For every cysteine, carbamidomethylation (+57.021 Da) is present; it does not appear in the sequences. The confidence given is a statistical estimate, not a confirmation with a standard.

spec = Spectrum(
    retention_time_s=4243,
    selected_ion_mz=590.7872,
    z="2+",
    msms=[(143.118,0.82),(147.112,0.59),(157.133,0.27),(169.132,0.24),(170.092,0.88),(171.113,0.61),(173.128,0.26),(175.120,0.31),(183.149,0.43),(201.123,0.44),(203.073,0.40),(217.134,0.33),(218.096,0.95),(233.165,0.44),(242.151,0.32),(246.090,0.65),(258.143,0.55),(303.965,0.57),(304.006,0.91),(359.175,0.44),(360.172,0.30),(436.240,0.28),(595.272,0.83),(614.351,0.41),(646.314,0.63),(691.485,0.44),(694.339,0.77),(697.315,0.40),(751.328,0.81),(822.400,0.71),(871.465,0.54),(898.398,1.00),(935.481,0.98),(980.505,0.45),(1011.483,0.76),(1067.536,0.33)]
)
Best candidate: NMLQVFGDEK - 99%
Calculated monoisotopic mass: 1179.5594 Da
Intensity explained: 32%
Bonds covered: 5 of 9
Protein: Palmitoyltransferase (ZDHHC2, G3MXF3)
Protein's organism: Bos taurus
Residues whose order the peaks leave open: N1-M2, F6-E9
Peaks accounted for:
* 147.11 = y1
* 218.10 = a2
* 246.09 = b2
* 258.14 = y2-H2O
* 359.18 = b3
* 595.27 = y5
* 694.34 = y6
* 822.40 = y7
* 935.48 = y8

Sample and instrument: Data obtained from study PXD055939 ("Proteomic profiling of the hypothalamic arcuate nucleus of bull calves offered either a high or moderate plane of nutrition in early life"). The sample was taken from Bos taurus. Conditions of this sample: material: hypothalamic arcuate nucleus. Protease used: trypsin. Measured on Q Exactive HF (HCD).